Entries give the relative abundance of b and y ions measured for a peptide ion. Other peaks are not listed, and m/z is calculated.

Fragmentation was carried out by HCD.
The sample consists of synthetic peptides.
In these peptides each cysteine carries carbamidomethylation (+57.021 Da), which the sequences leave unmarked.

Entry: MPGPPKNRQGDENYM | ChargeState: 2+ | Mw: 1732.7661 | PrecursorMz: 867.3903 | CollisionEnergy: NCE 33
m/z	int	annotation
229.101	0.14	b2
286.122	0.20	b3
313.122	0.14	y2
383.175	0.11	b4
589.790	0.18	b11^2+
654.312	0.10	b12^2+
676.307	0.30	y11^2+
711.333	0.33	b13^2+
724.833	1.00	y12^2+
753.344	0.36	y13^2+
792.865	0.38	b14^2+
801.870	0.87	y14^2+
1126.458	0.23	y9
1307.616	0.12	b12
1351.606	0.47	y11
1448.659	0.18	y12
1505.680	0.32	y13
END

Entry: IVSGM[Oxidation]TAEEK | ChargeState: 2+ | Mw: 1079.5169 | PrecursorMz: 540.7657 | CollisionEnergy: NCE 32
m/z	int	annotation
147.113	0.07	y1
213.160	0.30	b2
276.155	0.05	y2
300.192	0.03	b3
405.198	0.04	y3
434.689	0.03	y8^2+
476.235	0.05	y4
484.224	0.03	y9^2+
577.283	0.09	y5
724.318	0.02	y6
781.340	0.11	y7
805.376	0.13	b8
868.372	1.00	y8
967.440	0.08	y9
END

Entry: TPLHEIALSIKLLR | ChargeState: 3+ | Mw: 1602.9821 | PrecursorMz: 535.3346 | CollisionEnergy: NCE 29
m/z	int	annotation
175.119	0.25	y1
199.108	0.21	b2
265.195	0.10	y4^2+
288.203	0.14	y2
312.192	0.14	b3
321.737	0.05	y5^2+
365.253	0.16	y6^2+
401.287	0.46	y3
421.795	0.05	y7^2+
438.253	0.03	b8^2+
449.251	0.05	b4
457.313	0.12	y8^2+
513.855	0.12	y9^2+
529.382	0.41	y4
578.293	0.07	b5
578.377	0.29	y10^2+
642.466	0.18	y5
646.906	1.00	y11^2+
691.377	0.06	b6
703.448	0.48	y12^2+
751.974	0.14	y13^2+
762.414	0.28	b7
875.499	0.05	b8
913.619	0.17	y8
962.531	0.13	b9
1026.703	0.12	y9
1155.746	0.12	y10
END

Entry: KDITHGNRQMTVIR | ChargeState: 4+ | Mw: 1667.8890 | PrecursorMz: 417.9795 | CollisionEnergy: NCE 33
m/z	int	annotation
175.119	0.25	y1
199.111	0.02	b5^3+
244.129	0.01	b2
288.203	0.16	y2
308.167	0.01	b8^3+
357.213	0.01	b3
374.213	0.01	y6^2+
387.271	0.07	y3
404.552	0.22	y10^3+
438.235	0.15	y11^3+
452.263	1.00	y7^2+
458.261	0.02	b4
461.746	0.02	b8^2+
475.930	0.04	y12^3+
488.319	0.07	y4
509.285	0.10	y8^2+
525.776	0.01	b9^2+
537.795	0.65	y9^2+
606.325	0.25	y10^2+
619.360	0.03	y5
656.849	0.27	y11^2+
747.418	0.04	y6
END

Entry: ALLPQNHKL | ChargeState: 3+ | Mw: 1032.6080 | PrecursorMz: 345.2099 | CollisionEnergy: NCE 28
m/z	int	annotation
132.102	0.10	y1
185.128	0.18	b2
260.197	0.08	y2
368.709	1.00	y6^2+
397.256	0.05	y3
425.251	0.13	y7^2+
511.299	0.10	y4
639.357	0.12	y5
736.410	0.37	y6
END

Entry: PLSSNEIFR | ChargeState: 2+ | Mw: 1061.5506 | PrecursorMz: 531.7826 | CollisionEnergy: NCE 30
m/z	int	annotation
175.119	0.12	y1
211.144	0.33	b2
298.176	0.08	b3
322.187	0.06	y2
435.271	0.05	y3
483.256	0.02	y8^2+
564.314	0.09	y4
678.357	0.07	y5
741.378	0.05	b7
765.389	0.17	y6
852.421	1.00	y7
965.505	0.33	y8
END

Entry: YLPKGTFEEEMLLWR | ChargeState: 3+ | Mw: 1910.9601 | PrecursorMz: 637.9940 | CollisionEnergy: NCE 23
m/z	int	annotation
175.119	0.10	y1
277.155	0.32	b2
359.707	0.04	y5^2+
361.198	0.25	y2
474.282	0.34	y3
533.266	0.05	b9^2+
587.366	0.36	y4
597.787	0.14	b10^2+
663.308	0.05	b11^2+
718.407	0.31	y5
719.850	0.04	b12^2+
776.392	0.04	b13^2+
818.414	1.00	y13^2+
847.449	0.19	y6
936.483	0.07	b8
1194.568	0.10	b10
END

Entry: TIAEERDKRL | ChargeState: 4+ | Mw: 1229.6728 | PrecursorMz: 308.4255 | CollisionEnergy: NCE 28
m/z	int	annotation
132.102	0.03	y1
208.653	0.05	y3^2+
215.139	0.04	b2
266.166	0.18	y4^2+
288.203	0.09	y2
339.521	0.24	y8^3+
344.217	0.10	y5^2+
408.738	0.71	y6^2+
416.298	0.87	y3
473.259	0.91	y7^2+
508.778	1.00	y8^2+
531.325	0.60	y4
END

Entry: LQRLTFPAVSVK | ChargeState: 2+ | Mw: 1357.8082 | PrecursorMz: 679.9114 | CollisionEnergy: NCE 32
m/z	int	annotation
147.113	0.99	y1
242.150	0.03	b2
246.181	0.51	y2
333.213	0.91	y3
380.229	0.08	b6^2+
398.251	0.11	b3
428.756	0.25	b7^2+
432.282	0.18	y4
464.274	0.49	b8^2+
503.319	0.04	y5
511.335	0.03	b4
513.808	0.22	b9^2+
557.324	0.24	b10^2+
600.372	0.28	y6
612.383	0.14	b5
623.369	0.04	y11^2+
747.440	0.09	y7
759.451	0.86	b6
848.488	0.09	y8
927.541	1.00	b8
961.572	0.14	y9
1026.609	0.75	b9
1113.641	0.78	b10
1212.710	0.43	b11
END

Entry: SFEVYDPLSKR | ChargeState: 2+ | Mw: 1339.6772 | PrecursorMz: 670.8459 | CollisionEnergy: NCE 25
m/z	int	annotation
175.119	0.07	y1
235.108	0.51	b2
300.695	0.02	y5^2+
303.214	0.02	y2
358.208	0.01	y6^2+
364.150	0.91	b3
390.246	0.05	y3
439.740	0.06	y7^2+
463.219	0.37	b4
489.274	0.27	y8^2+
503.330	0.01	y4
553.796	0.54	y9^2+
600.383	1.00	y5
626.282	0.07	b5
627.330	0.11	y10^2+
715.410	0.41	y6
741.309	0.13	b6
878.473	0.99	y7
951.446	0.01	b8
977.541	0.39	y8
1038.478	0.01	b9
1106.584	0.31	y9
1166.573	0.01	b10
END